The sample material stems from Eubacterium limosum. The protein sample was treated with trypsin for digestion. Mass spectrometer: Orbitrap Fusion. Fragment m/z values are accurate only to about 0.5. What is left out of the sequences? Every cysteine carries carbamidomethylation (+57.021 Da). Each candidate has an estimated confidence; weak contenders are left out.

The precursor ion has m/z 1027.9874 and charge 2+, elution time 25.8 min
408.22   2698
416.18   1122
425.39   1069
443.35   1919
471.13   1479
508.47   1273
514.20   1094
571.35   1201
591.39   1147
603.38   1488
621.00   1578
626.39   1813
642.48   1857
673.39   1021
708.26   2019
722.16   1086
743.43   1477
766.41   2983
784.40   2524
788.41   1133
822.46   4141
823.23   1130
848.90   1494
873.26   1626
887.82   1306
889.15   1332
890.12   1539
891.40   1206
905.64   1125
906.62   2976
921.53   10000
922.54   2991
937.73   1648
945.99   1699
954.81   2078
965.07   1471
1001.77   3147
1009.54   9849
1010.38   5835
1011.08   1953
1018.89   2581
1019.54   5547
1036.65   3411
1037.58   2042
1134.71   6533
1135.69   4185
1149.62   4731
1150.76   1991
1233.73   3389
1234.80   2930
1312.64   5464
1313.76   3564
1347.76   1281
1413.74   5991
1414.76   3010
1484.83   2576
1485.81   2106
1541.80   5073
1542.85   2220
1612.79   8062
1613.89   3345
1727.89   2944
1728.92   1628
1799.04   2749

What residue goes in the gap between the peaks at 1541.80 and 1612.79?
A residue mass of 71.04, that of alanine (A), matches the observed gap of 70.99.

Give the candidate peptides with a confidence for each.
KQADAGATYIDVNCGNMVK (almost certain)

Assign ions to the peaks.
b4-H2O (425.39) | b4 (443.35) | b6 (571.35) | b7 (642.48) | b8 (743.43) | y7 (822.46) | b17 2+ (905.64) | b9 (906.62) | y8 (921.53) | y8 13C (922.54) | precursor-H2O 2+ (1018.89) | y9 (1036.65) | y9 13C (1037.58) | b11 (1134.71) | b11 13C (1135.69) | y10 (1149.62) | y10 13C (1150.76) | b12 (1233.73) | b12 13C (1234.80) | y11 (1312.64) | y11 13C (1313.76) | b13 (1347.76) | y12 (1413.74) | y12 13C (1414.76) | y13 (1484.83) | y13 13C (1485.81) | y14 (1541.80) | y14 13C (1542.85) | y15 (1612.79) | y15 13C (1613.89) | y16 (1727.89) | y16 13C (1728.92) | y17 (1799.04)

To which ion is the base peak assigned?
At m/z 921.53 the ion is y8, which denotes the last 8 residues (VNCGNMVK), charge 1+.

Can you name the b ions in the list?
b4, b6, b7, b8, b9, b11, b12, b13 and b17.

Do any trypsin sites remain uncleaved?
n = 1; after K1.